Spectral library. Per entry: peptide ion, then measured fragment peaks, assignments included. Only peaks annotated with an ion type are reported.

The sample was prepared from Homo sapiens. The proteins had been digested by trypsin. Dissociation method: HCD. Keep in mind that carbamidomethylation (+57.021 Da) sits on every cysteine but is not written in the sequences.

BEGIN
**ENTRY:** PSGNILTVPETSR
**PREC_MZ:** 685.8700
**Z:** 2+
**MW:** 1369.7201
        MZ         RA Annotation
================================
   157.097        234         a2
   172.071         41    int. GN
   175.119        197         y1
   185.093        298         b2
   199.108         43 int. PE-CO
   199.181         70 int. IL-CO
   227.103        458    int. PE
   227.175         83    int. IL
   242.114         91         b3
   259.105         42   int. SGN
   285.155         54   int. GNI
   339.130         90     b4-NH3
   356.157        493         b4
   363.201         46         y3
   441.249        339         a5
   452.214        186     b5-NH3
   469.244        357         b5
   554.332         49         a6
   582.326         45         b6
   589.295        850         y5
   688.364        350         y6
   789.412        752         y7
   884.487         60     y8-H2O
   902.498        999         y8
  1015.580        195         y9
  1186.637        214        y11
  1273.675        180        y12
END
P(correct): 99%

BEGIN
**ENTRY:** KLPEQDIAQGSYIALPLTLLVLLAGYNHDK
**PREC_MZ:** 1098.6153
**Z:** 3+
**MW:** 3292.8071
        MZ         RA Annotation
================================
   129.102        383     y1-H2O
   136.076        526 Y immonium
   211.144        137    int. LP
   294.180        372 int. PLT-H2O
   312.191        230   int. PLT
   399.197        145         y3
   425.276        175  int. LPLT
   470.188        151  int. PEQD
   513.240        147         y4
   538.360        260 int. PLTLL
   575.296        210  b11-H2O^2
   583.269        138 int. PEQDI
   584.294        189      b11^2
   656.828        377  b12-H2O^2
   665.836        249      b12^2
   676.297        145         y5
   722.376        225      b13^2
   733.321        752         y6
   757.893        380      b14^2
   804.359        858         y7
   814.435        258      b15^2
   833.980        358      y15^2
   895.483        165         b8
   917.445        811         y8
   961.519        224  b18-NH3^2
  1017.556        147  b19-H2O^2
  1026.573        158      b19^2
  1030.531        779         y9
  1129.602        607        y10
  1149.586        203    b11-H2O
  1167.595        215        b11
  1242.683        487        y11
  1313.630        148    b12-NH3
  1330.682        481        b12
  1355.752        295        y12
  1443.772        383        b13
  1456.796        189        y13
  1514.792        265        b14
  1627.872        678        b15
  1666.957        999        y15
END
P(correct): 99%